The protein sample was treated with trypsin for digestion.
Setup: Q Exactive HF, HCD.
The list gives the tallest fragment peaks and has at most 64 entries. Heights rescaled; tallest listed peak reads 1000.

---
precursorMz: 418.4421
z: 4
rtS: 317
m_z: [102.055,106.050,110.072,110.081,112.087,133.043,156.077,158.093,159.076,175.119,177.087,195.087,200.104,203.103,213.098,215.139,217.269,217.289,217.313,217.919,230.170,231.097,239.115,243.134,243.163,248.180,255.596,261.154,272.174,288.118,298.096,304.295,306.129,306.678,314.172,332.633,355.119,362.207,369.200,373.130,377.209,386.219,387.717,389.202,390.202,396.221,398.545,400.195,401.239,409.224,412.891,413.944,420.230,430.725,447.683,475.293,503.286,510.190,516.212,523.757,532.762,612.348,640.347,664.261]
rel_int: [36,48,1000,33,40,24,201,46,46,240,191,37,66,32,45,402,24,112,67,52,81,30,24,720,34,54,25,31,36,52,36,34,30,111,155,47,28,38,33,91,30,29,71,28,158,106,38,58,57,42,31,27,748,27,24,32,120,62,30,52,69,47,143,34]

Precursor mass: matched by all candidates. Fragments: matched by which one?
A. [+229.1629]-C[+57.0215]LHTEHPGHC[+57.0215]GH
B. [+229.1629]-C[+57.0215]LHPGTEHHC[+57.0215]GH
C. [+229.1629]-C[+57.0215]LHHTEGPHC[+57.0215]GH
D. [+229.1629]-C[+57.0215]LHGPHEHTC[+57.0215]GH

Option: C; peptide: [+229.1629]-C[+57.0215]LHHTEGPHC[+57.0215]GH. Matched ions (b and y): 11 for A, 10 for B, 14 for C and 7 for D.

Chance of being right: 0.99
Fragment ions: 102.055 -> immonium E | 110.072 -> immonium H | 133.043 -> immonium C(cam) | 156.077 -> y1 | 195.087 -> y2-H2O | 213.098 -> y2 | 230.170 -> cleaved tag | 255.596 -> y4^2 | 288.118 -> int. TEG | 332.633 -> y6^2 | 355.119 -> y3-H2O | 362.207 -> a1 | 373.130 -> y3 | 389.202 -> b4^2 | 390.202 -> b1 | 413.944 -> precursor-H2O^4 | 430.725 -> b5-H2O^2 | 447.683 -> y8^2 | 475.293 -> a2 | 503.286 -> b2 | 510.190 -> y4 | 516.212 -> y9^2 | 523.757 -> b7-H2O^2 | 532.762 -> b7^2 | 612.348 -> a3 | 640.347 -> b3 | 664.261 -> y6